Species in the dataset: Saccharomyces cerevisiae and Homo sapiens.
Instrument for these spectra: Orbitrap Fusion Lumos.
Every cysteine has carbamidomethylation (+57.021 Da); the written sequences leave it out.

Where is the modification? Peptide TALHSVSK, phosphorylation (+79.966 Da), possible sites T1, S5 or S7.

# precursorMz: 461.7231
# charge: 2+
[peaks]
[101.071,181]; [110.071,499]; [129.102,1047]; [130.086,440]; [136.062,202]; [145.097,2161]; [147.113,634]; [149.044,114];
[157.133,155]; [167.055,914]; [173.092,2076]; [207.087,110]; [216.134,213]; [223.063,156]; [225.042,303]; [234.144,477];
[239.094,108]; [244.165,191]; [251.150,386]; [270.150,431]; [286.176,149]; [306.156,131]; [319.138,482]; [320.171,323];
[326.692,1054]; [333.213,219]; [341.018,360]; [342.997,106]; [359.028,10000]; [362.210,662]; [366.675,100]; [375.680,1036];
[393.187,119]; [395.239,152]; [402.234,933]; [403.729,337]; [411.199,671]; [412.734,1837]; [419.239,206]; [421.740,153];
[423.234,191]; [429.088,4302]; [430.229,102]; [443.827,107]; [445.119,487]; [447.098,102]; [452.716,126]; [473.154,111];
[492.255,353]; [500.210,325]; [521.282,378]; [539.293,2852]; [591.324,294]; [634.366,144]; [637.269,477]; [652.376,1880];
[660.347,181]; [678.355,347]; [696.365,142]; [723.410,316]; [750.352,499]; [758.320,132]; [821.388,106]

The modification is placed on S5, which gives TALHS[+79.9663]VSK. Take y_2 at 234.144 and y_3 at 333.213: this evidence fits S5 and not S7. Checked against b_2 at 173.092, y_6++ at 375.680 and y_7++ at 411.199: S5 fits, no fit for T1.

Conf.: secure
Assigned peaks: y_1 = 147.113, y_2 = 234.144, y_3 = 333.213, y_4 = 500.210, y_5 = 637.269, y_5++ = 319.138, y_6 = 750.352, y_6++ = 375.680, y_7 = 821.388, y_7++ = 411.199, b_2 = 173.092, b_3 = 286.176, b_4 = 423.234, y_1-H2O = 129.102, y_1-NH3 = 130.086, y_2-H2O = 216.134, y_4-H3PO4 = 402.234, y_5-H3PO4 = 539.293, y_5-H3PO4++ = 270.150, y_6-H3PO4 = 652.376, y_6-H3PO4++ = 326.692, y_6-H2O++ = 366.675, y_7-H3PO4 = 723.410, y_7-H3PO4++ = 362.210, b_5-H3PO4 = 492.255, b_6-H3PO4 = 591.324, b_7-H3PO4 = 678.355, b_7-H2O = 758.320, a_2 = 145.097, a_4 = 395.239, precursor-H3PO4++ = 412.734, precursor-H2O++ = 452.716, int. LH = 251.150, immonium H = 110.071